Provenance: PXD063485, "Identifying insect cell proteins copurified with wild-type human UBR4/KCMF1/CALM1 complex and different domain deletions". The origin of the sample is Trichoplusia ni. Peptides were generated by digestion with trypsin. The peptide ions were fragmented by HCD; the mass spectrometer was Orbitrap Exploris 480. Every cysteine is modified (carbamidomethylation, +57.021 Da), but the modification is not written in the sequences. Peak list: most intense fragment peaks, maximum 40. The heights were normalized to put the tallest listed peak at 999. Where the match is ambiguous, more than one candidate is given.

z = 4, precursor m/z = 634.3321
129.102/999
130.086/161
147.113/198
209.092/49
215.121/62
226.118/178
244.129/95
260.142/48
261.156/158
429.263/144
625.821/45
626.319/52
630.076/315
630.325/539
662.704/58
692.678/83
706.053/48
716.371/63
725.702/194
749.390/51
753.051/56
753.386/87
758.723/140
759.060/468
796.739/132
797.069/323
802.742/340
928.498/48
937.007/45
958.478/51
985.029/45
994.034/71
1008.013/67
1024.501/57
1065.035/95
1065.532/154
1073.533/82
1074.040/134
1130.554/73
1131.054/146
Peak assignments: y_1-H2O (129.102) | y_1-NH3 (130.086) | y_1 (147.113) | y_2-NH3 (244.129) | b_2 (260.142) | y_2 (261.156) | y_7²⁺ (429.263) | parent-NH3⁴⁺ (630.076) | parent-NH3⁴⁺ 13C (630.325) | y_17³⁺ (662.704) | b_17³⁺ (692.678) | b_18³⁺ (725.702) | b_19³⁺ (758.723) | y_19³⁺ (759.060) | b_20³⁺ (796.739) | b_20³⁺ 13C (797.069) | y_20³⁺ (802.742) | y_16-NH3²⁺ (928.498) | y_16²⁺ (937.007)
Proposed sequence: KMCEIITRDVTNSELREVVNK (probable)
Mods: only the fixed ones
Mass error: +0.0 ppm
Bonds covered: 9 of 20
Source protein: Small ribosomal subunit protein eS1 (LOC113498677, A0A7E5W2S7)
Protein positions: 170-190
Taxon: Trichoplusia ni
Neutral mass: 2533.299 Da